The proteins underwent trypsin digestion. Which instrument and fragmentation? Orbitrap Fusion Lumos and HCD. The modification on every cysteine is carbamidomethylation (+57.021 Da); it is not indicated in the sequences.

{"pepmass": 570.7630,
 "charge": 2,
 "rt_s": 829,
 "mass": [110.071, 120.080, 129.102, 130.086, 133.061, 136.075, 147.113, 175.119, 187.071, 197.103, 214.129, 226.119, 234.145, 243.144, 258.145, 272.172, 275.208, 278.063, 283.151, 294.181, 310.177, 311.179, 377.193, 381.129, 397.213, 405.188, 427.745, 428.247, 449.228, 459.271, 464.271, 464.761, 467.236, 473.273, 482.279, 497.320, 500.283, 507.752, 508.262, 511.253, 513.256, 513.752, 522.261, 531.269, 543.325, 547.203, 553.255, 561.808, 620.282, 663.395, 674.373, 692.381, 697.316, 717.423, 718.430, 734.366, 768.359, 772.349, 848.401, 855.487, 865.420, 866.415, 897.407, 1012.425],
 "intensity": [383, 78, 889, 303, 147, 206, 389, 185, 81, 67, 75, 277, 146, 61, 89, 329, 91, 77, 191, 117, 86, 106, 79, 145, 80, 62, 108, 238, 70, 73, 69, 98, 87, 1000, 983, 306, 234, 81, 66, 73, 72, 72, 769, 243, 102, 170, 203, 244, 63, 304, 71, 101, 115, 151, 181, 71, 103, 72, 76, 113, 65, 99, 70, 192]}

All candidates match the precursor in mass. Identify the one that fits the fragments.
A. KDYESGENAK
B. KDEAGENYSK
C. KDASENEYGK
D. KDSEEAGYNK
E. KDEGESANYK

Candidate B: KDEAGENYSK. Matched b and y ions by option: 3 for A, 8 for B, 3 for C, 3 for D and 5 for E.

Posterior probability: 99%
Matched peaks: 129.102 [y1-H2O] | 130.086 [y1-NH3] | 136.075 [immonium Y] | 147.113 [y1] | 226.119 [b2-H2O] | 234.145 [y2] | 397.213 [y3] | 511.253 [y4] | 697.316 [y6] | 768.359 [y7] | 897.407 [y8] | 1012.425 [y9]